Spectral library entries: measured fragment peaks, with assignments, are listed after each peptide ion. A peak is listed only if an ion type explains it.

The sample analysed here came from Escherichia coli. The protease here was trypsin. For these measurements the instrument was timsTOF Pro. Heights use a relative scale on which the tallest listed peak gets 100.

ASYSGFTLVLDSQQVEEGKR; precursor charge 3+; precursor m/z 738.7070
360.233 33 y3
618.317 33 y5
845.442 27 y7
874.961 63 y15++
946.985 72 y17++
1060.532 44 y9
1175.555 29 y10
1387.710 39 y12
1500.803 33 y13
1601.829 96 y14
2056.034 100 y18
Certainty: 99%